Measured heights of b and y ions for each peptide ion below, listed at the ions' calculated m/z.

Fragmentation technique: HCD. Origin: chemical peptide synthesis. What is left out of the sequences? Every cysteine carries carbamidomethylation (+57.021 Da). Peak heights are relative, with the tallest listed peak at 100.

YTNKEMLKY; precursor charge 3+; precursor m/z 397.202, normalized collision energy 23
182.081	8.9 [y1]
212.134	0.3 [y3 2+]
254.132	0.3 [b4 2+]
265.118	6.3 [b2]
277.654	1.0 [y4 2+]
310.176	7.3 [y2]
318.653	2.7 [b5 2+]
379.161	0.4 [b3]
384.173	0.6 [b6 2+]
406.223	3.0 [y6 2+]
423.260	6.5 [y3]
463.244	36.5 [y7 2+]
504.763	9.4 [b8 2+]
507.256	1.1 [b4]
513.768	100.0 [y8 2+]
554.301	6.9 [y4]
636.299	3.0 [b5]
683.343	4.9 [y5]
767.339	1.0 [b6]
811.438	3.1 [y6]
880.423	1.0 [b7]

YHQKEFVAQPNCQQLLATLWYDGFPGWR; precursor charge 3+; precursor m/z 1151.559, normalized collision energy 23
175.119	9.2 [y1]
301.130	19.7 [b2]
418.220	4.9 [y3]
429.188	7.2 [b3]
515.273	100.0 [y4]
566.283	3.8 [b9 2+]
662.341	13.9 [y5]
686.326	6.9 [b5]
719.362	43.8 [y6]
751.846	3.6 [b12 2+]
815.875	5.9 [b13 2+]
833.394	9.6 [b6]
834.389	37.0 [y7]
879.904	20.6 [b14 2+]
932.462	26.7 [b7]
936.446	32.3 [b15 2+]
992.989	37.7 [b16 2+]
997.453	61.3 [y8]
1003.500	22.4 [b8]
1028.507	36.5 [b17 2+]
1079.031	15.6 [b18 2+]
1131.558	82.7 [b9]
1135.573	28.5 [b19 2+]
1161.560	26.5 [y19 2+]
1183.532	89.3 [y9]
1228.611	7.0 [b10]
1228.613	7.0 [b20 2+]
1296.616	28.7 [y10]
1310.642	24.4 [y22 2+]
1397.664	44.7 [y11]
1468.701	30.8 [y12]
1469.703	47.9 [b24 2+]
1581.785	14.6 [y13]

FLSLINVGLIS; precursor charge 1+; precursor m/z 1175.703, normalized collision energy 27
219.134	7.4 [y2]
261.160	18.8 [b2]
348.192	39.4 [b3]
389.239	6.1 [y4]
461.276	61.3 [b4]
488.308	6.0 [y5]
574.360	36.4 [b5]
602.351	19.2 [y6]
688.403	35.3 [b6]
787.471	100.0 [b7]
844.493	54.5 [b8]
957.577	66.7 [b9]
1070.661	19.6 [b10]

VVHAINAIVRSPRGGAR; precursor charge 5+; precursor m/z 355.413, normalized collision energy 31
152.092	0.2 [y3 2+]
168.605	0.6 [b3 2+]
175.119	7.9 [y1]
199.144	0.3 [b2]
204.124	0.2 [b4 2+]
246.156	0.4 [y2]
286.167	0.6 [y8 3+]
303.178	1.0 [y3]
307.180	3.7 [y6 2+]
319.190	7.0 [y9 3+]
336.203	14.5 [b3]
350.696	5.6 [y7 2+]
356.884	7.2 [y10 3+]
360.199	6.0 [y4]
380.563	16.7 [y11 3+]
407.240	7.6 [b4]
418.578	36.2 [y12 3+]
428.747	0.9 [y8 2+]
456.272	27.4 [y13 3+]
478.281	1.6 [y9 2+]
479.951	100.0 [y14 3+]
525.638	8.0 [y15 3+]
534.823	1.3 [y10 2+]
570.341	1.5 [y11 2+]
613.353	0.6 [y6]
627.363	4.7 [y12 2+]
634.367	0.4 [b6]
683.905	0.8 [y13 2+]
700.385	0.4 [y7]
719.423	0.9 [y14 2+]

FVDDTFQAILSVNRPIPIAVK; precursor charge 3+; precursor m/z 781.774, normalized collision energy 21
147.113	1.2 [y1]
246.181	0.7 [y2]
247.144	33.2 [b2]
317.218	0.4 [y3]
362.171	6.3 [b3]
477.198	5.2 [b4]
504.322	0.9 [y9 2+]
527.355	1.0 [y5]
553.856	1.9 [y10 2+]
578.246	5.9 [b5]
597.372	6.6 [y11 2+]
653.914	6.7 [y12 2+]
710.456	6.5 [y13 2+]
725.314	2.2 [b6]
737.492	0.6 [y7]
745.974	9.9 [y14 2+]
803.915	0.8 [b14 2+]
810.004	15.9 [y15 2+]
853.373	2.1 [b7]
883.538	19.1 [y16 2+]
924.410	1.4 [b8]
934.062	9.6 [y17 2+]
991.575	10.4 [y18 2+]
1037.494	1.5 [b9]
1049.089	89.7 [y19 2+]
1049.570	100.0 [b19 2+]
1098.623	4.8 [y20 2+]
1099.104	4.3 [b20 2+]
1150.578	1.2 [b10]
1193.736	0.8 [y11]

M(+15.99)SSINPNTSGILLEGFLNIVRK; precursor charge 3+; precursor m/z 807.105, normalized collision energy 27
147.113	1.4 [y1]
235.075	31.6 [b2]
303.214	2.8 [y2]
322.107	8.2 [b3]
371.750	0.6 [y6 2+]
402.282	2.8 [y3]
435.191	3.8 [b4]
473.795	1.2 [y8 2+]
515.366	1.2 [y4]
538.317	2.0 [y9 2+]
549.234	10.3 [b5]
594.859	2.6 [y10 2+]
629.409	4.4 [y5]
651.401	2.8 [y11 2+]
736.453	2.6 [y13 2+]
742.493	3.9 [y6]
779.969	3.6 [y14 2+]
830.493	4.3 [y15 2+]
887.515	5.7 [y16 2+]
889.562	2.2 [y7]
936.041	100.0 [y17 2+]
946.583	12.6 [y8]
993.063	53.6 [y18 2+]
1005.431	2.8 [b10]
1049.605	14.3 [y19 2+]
1075.626	12.2 [y9]
1093.121	13.9 [y20 2+]
1118.515	1.7 [b11]
1136.637	4.4 [y21 2+]
1188.710	6.8 [y10]
1231.599	1.5 [b12]
1301.794	6.8 [y11]
1414.878	0.5 [y12]
1471.900	1.7 [y13]
1558.932	2.0 [y14]
1659.979	1.1 [y15]
1871.075	0.9 [y17]

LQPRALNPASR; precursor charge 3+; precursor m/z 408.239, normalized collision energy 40
175.119	53.7 [y1]
215.624	7.6 [y4 2+]
242.150	12.5 [b2]
262.151	9.8 [y2]
333.188	14.1 [y3]
430.241	38.4 [y4]
442.757	4.4 [y8 2+]
491.283	100.0 [y9 2+]
544.284	11.0 [y5]
555.312	4.2 [y10 2+]
566.341	3.2 [b5]
657.368	8.9 [y6]
728.405	21.9 [y7]
793.468	2.7 [b7]

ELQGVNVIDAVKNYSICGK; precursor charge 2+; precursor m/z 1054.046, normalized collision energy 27
204.134	21.3 [y2]
364.165	74.7 [y3]
371.193	18.5 [b3]
428.214	30.5 [b4]
477.249	17.5 [y4]
527.282	37.5 [b5]
564.281	24.3 [y5]
684.353	18.8 [y12 2+]
727.344	22.9 [y6]
740.394	38.8 [b7]
790.909	38.8 [y14 2+]
841.387	57.4 [y7]
868.954	34.8 [y16 2+]
932.983	34.1 [y17 2+]
968.505	18.1 [b9]
969.482	64.3 [y8]
1039.542	20.1 [b10]
1068.551	28.4 [y9]
1139.588	54.8 [y10]
1254.615	100.0 [y11]
1367.699	87.0 [y12]
1466.767	30.6 [y13]
1580.810	74.2 [y14]
1736.900	22.7 [y16]

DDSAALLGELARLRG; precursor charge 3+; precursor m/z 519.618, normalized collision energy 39
231.061	34.2 [b2]
232.140	1.8 [y2]
318.093	8.5 [b3]
343.227	7.9 [y6 2+]
345.224	3.3 [y3]
389.130	3.4 [b4]
407.748	3.6 [y7 2+]
436.259	30.6 [y8 2+]
460.167	3.6 [b5]
492.801	54.1 [y9 2+]
549.343	62.7 [y10 2+]
584.862	100.0 [y11 2+]
620.380	44.3 [y12 2+]
663.896	58.2 [y13 2+]
685.447	1.5 [y6]
721.410	2.9 [y14 2+]
871.511	6.0 [y8]
984.595	4.0 [y9]

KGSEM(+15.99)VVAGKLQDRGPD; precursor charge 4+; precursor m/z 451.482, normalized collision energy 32
134.045	3.2 [y1]
186.124	18.9 [b2]
231.098	5.8 [y2]
273.156	1.4 [b3]
275.121	16.5 [b5 2+]
288.119	2.3 [y3]
400.698	1.0 [y7 2+]
402.198	23.0 [b4]
444.220	9.0 [y4]
464.746	14.9 [y8 2+]
493.257	29.3 [y9 2+]
528.775	100.0 [y10 2+]
549.234	31.9 [b5]
557.294	1.6 [b16 3+]
559.247	12.3 [y5]
578.309	40.4 [y11 2+]
627.844	7.6 [y12 2+]
648.302	28.0 [b6]
687.306	27.8 [y6]
747.371	1.3 [b7]
800.390	40.6 [y7]
928.485	1.5 [y8]
985.506	5.4 [y9]
1056.543	3.1 [y10]

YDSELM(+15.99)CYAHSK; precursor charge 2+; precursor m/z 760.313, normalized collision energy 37
147.113	12.9 [y1]
234.145	58.1 [y2]
279.098	100.0 [b2]
366.130	31.3 [b3]
371.204	88.0 [y3]
442.241	43.0 [y4]
456.689	9.0 [y7 2+]
495.172	10.6 [b4]
513.231	6.3 [y8 2+]
605.304	26.0 [y5]
621.268	3.6 [y10 2+]
765.335	53.6 [y6]
912.370	30.1 [y7]
1025.454	13.2 [y8]
1241.529	6.9 [y10]

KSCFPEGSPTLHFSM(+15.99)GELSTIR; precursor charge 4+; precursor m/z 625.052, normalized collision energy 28
175.119	8.0 [y1]
238.645	3.0 [y4 2+]
288.203	5.0 [y2]
295.187	6.2 [y5 2+]
310.647	8.7 [b5 2+]
375.168	10.1 [b6 2+]
376.165	8.3 [b3]
389.251	17.1 [y3]
403.679	9.4 [b7 2+]
447.195	12.9 [b8 2+]
476.283	74.4 [y4]
523.233	53.9 [b4]
535.608	41.6 [y14 3+]
564.619	3.6 [y15 3+]
589.367	59.7 [y5]
620.286	7.8 [b5]
647.316	9.4 [y11 2+]
658.991	10.6 [y18 3+]
703.858	5.8 [y12 2+]
718.409	3.5 [y6]
749.329	17.9 [b6]
754.382	12.5 [y13 2+]
775.431	12.1 [y7]
788.367	6.2 [b14 2+]
802.909	100.0 [y14 2+]
806.350	31.2 [b7]
846.425	7.2 [y15 2+]
861.884	7.2 [b15 2+]
874.935	26.9 [y16 2+]
890.395	16.6 [b16 2+]
893.382	25.2 [b8]
939.457	4.9 [y17 2+]
954.916	22.4 [b17 2+]
1009.498	3.7 [y9]

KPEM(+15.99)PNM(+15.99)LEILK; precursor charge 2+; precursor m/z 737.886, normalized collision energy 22
147.113	37.1 [y1]
226.155	50.6 [b2]
260.197	51.5 [y2]
355.198	21.9 [b3]
373.281	22.7 [y3]
502.233	17.7 [b4]
502.324	2.2 [y4]
551.749	26.3 [b9 2+]
599.286	6.9 [b5]
608.291	53.0 [b10 2+]
625.312	11.5 [y10 2+]
664.833	32.3 [b11 2+]
673.838	100.0 [y11 2+]
973.539	18.0 [y8]
1102.491	19.5 [b9]
1120.574	10.8 [y9]
1215.575	27.3 [b10]
1249.617	19.6 [y10]
1328.659	22.5 [b11]
1346.669	8.0 [y11]

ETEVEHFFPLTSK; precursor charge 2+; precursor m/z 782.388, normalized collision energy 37
147.113	38.6 [y1]
231.098	20.6 [b2]
234.145	65.5 [y2]
335.193	59.6 [y3]
360.140	27.1 [b3]
448.277	11.6 [y4]
459.209	8.6 [b4]
488.766	15.6 [y8 2+]
545.329	100.0 [y5]
588.251	6.2 [b5]
602.822	2.4 [y10 2+]
667.343	1.5 [y11 2+]
692.398	40.8 [y6]
725.310	34.2 [b6]
839.466	21.5 [y7]
872.378	39.8 [b7]
976.525	15.8 [y8]
1019.447	31.8 [b8]
1105.568	9.0 [y9]
1229.584	2.5 [b10]
1333.679	2.2 [y11]